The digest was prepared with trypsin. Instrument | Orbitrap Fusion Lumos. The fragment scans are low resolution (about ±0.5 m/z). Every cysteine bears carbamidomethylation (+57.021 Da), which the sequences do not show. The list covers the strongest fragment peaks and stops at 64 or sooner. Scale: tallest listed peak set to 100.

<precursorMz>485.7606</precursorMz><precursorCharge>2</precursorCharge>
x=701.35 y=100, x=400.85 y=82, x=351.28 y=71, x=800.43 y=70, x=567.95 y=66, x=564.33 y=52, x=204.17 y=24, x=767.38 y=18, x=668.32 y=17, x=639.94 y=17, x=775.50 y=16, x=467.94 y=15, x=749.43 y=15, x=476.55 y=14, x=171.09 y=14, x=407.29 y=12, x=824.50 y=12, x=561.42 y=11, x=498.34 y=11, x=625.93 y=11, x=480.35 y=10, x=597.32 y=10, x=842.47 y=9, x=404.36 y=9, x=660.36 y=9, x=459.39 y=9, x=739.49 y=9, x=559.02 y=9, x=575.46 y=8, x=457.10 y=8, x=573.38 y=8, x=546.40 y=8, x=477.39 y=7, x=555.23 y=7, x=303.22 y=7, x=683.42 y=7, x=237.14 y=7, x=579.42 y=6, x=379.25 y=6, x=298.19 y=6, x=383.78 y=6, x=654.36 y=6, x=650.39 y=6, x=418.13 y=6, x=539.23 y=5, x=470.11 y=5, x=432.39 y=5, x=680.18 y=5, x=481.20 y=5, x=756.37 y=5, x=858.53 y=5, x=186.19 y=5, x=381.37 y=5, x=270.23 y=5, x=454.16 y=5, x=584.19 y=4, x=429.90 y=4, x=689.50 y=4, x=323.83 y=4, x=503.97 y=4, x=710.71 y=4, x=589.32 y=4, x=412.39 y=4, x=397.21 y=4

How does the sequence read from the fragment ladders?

A precursor at m/z 485.7606 with charge 2+ means a neutral mass of 969.507 Da.

From the C-terminus, the y series, with water plus one proton (19.018) as its origin:
y2 204.17: +185.15 = possibly A + N, or G + K/Q
y3 303.22: +99.05 = V
y4 404.36: +101.14 = T
y5 564.33: +159.97 = C(+57.02)
y6 701.35: +137.02 = H
y7 800.43: +99.08 = V
From the last y ion to the intact peptide (MH+): 170.08 = possibly A + V, or G + L/I

b-ion ladder, read starting at the N-terminus, from a single proton (1.007):
b2 171.09: +170.08 = possibly A + V, or G + L/I
b3 270.23: +99.14 = V
b4 407.29: +137.06 = H
b6 668.32: +261.03 = possibly C(+57.02) + T, or F + N, or M(+15.99) + N
b7 767.38: +99.06 = V
b8 824.50: +57.12 = G
From the final b ion to the full peptide (MH+, water subtracted): 128.00 = K/Q

Result: (170.08 Da)VHCTVG(K/Q), incomplete where a mass is shown.

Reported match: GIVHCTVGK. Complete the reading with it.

GI accounts for the 170.08 gap (calc. 170.106).
Peptide mass: 969.507 Da (calculated).

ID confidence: 99%
Peak labels:
- y2 +GK, 204.17
- y3 +V, 303.22
- y4 +T, 404.36
- y5 +C, 564.33
- y6 +H, 701.35
- y6²⁺, 351.28
- y7 +V, 800.43
- y7²⁺, 400.85
- b2 +GI, 171.09
- b3 +V, 270.23
- b4 +H, 407.29
- b6 +CT, 668.32
- b7 +V, 767.38
- b8 +G, 824.50
- y2-H2O, 186.19
- y5-H2O, 546.40
- y6-H2O, 683.42
- b6-H2O, 650.39
- b7-H2O, 749.43
- a4, 379.25